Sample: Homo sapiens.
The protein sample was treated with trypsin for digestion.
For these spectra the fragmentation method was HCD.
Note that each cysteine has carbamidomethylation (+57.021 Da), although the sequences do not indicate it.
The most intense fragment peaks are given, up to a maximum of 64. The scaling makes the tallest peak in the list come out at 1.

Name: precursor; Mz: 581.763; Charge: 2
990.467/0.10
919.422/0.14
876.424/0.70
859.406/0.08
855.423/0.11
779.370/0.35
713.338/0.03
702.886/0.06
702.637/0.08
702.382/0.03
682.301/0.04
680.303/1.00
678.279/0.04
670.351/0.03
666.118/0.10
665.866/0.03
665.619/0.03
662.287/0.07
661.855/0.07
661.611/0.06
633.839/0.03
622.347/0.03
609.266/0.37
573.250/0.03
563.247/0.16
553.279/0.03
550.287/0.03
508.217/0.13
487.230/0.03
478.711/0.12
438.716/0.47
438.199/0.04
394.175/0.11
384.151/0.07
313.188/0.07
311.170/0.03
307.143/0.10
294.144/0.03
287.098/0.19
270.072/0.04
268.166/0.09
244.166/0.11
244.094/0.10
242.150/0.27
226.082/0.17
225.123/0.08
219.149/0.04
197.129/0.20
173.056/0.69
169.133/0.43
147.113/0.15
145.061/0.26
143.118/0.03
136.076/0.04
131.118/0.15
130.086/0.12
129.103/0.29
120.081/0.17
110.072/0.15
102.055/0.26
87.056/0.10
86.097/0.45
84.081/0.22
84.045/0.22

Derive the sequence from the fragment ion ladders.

The neutral mass calculated from the precursor m/z 581.763 and charge 2+ is 1161.511 Da.

Take water plus a proton (19.018) as the start and read the y series from the C-terminus:
y1 147.113: +128.095 = K
y2 307.143: +160.030 = C(+57.02)
y3 394.175: +87.032 = S
y4 508.217: +114.042 = N
y5 609.266: +101.049 = T
y6 680.303: +71.037 = A
y7 779.370: +99.067 = V
y8 876.424: +97.054 = P
y9 990.467: +114.043 = N
The gap from the last y ion to the whole peptide (MH+) is 172.05, which corresponds to a gap consistent with D + G

b series, reading in from the N-terminus, initial value a proton (1.007):
b? 173.056: +172.049 = a gap consistent with D + G
b? 287.098: +114.042 = N
b? 384.151: +97.053 = P

What the steps support is [172.049 Da]NPVATNSCK; they leave the rest open.

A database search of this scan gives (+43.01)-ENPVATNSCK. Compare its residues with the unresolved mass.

(+43.01)-E weighs 172.048, for the gap of 172.049.
The whole peptide comes to 1161.508 Da, against 1161.511 measured.

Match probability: 99%
Ion assignments:
imm. E-H2O: 84.045
imm. K-NH3: 84.081
imm. N: 87.056
imm. E: 102.055
y(1)-H2O+: 129.103
y(1)-NH3+: 130.086
a(1)+: 145.061
y(1)+: 147.113
internal PV-CO: 169.133
b(1)+: 173.056
internal PV: 197.129
internal PVA: 268.166
b(2)-NH3+: 270.072
b(2)+: 287.098
y(2)+: 307.143
internal NPV: 311.170
b(3)+: 384.151
y(3)+: 394.175
y(8)++: 438.716
y(4)+: 508.217
p-NH3++: 573.250
y(5)+: 609.266
y(6)-H2O+: 662.287
y(6)+: 680.303
y(7)+: 779.370
y(8)-NH3+: 859.406
y(8)+: 876.424
y(9)+: 990.467